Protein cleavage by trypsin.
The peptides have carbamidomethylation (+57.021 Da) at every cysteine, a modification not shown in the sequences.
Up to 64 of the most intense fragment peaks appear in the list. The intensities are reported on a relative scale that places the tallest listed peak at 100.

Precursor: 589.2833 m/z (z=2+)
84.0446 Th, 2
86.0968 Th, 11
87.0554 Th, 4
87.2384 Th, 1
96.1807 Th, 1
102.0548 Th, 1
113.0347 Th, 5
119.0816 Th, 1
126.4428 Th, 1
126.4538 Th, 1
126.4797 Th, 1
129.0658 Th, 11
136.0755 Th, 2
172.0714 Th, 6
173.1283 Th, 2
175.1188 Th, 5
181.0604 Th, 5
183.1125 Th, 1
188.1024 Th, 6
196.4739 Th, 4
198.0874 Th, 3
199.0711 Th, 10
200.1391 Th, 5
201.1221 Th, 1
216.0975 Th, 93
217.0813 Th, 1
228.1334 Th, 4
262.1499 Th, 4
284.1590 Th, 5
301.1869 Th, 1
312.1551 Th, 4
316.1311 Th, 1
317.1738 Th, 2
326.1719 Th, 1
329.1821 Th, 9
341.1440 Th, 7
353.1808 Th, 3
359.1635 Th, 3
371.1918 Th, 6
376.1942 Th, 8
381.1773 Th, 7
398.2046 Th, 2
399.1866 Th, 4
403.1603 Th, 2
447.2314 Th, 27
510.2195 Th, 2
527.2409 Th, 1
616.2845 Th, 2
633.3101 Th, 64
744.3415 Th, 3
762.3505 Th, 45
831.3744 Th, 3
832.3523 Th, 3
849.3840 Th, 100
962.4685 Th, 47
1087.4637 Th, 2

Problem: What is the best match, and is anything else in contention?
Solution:
1. TNLSEWANSR (0.99)

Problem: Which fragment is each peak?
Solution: 84.0446 = imm(E-H2O), 86.0968 = imm(L/I), 87.0554 = imm(N), 102.0548 = imm(E), 173.1283 = int(LS-CO), 175.1188 = y1+, 183.1125 = int(LS-H2O), 188.1024 = a2+, 198.0874 = b2-H2O+, 199.0711 = b2-NH3+, 200.1391 = int(NL-CO), 201.1221 = int(LS), 216.0975 = b2+, 217.0813 = int(SE), 228.1334 = int(NL), 262.1499 = y2+, 301.1869 = a3+, 312.1551 = b3-NH3+, 316.1311 = int(EW), 329.1821 = b3+, 359.1635 = y3-NH3+, 376.1942 = y3+, 398.2046 = b4-H2O+, 399.1866 = b4-NH3+, 403.1603 = int(SEW), 447.2314 = y4+, 527.2409 = b5-H2O+, 616.2845 = y5-NH3+, 633.3101 = y5+, 744.3415 = y6-H2O+, 762.3505 = y6+, 831.3744 = y7-H2O+, 832.3523 = y7-NH3+, 849.3840 = y7+, 962.4685 = y8+

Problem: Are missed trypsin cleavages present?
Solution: None present.

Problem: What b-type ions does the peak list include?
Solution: b2 and b3.

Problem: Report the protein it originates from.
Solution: Amidase domain-containing protein (SMACR_00502, A0A8S9A442), residues 163 to 172.

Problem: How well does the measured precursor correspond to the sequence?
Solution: -0.3 ppm, based on a calculated m/z of 589.2835.